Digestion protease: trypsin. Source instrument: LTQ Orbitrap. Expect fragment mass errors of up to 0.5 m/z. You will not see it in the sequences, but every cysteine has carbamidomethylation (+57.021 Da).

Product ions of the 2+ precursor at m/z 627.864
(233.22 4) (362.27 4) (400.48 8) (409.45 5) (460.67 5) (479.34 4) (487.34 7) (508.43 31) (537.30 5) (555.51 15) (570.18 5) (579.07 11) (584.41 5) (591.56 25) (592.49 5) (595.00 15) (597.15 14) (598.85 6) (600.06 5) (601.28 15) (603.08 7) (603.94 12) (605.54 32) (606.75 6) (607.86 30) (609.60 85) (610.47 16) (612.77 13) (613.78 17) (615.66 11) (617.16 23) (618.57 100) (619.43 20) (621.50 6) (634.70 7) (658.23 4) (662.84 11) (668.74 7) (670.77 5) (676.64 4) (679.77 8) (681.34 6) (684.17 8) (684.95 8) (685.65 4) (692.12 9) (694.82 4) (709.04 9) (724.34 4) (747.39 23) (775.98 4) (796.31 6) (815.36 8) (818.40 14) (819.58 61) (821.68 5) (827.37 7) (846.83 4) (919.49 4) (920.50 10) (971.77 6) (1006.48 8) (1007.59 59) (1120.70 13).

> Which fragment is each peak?
* 409.45 = y3
* 508.43 = y4
* 819.58 = y7
* 920.50 = y8
* 1007.59 = y9
* 1120.70 = y10
* 747.39 = b7
* 618.57 = parent-H2O 2+

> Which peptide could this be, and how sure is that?
K(+6.02)ISTPVDVNNR(+6.02)
Certainty: 99%
Other possibilities: -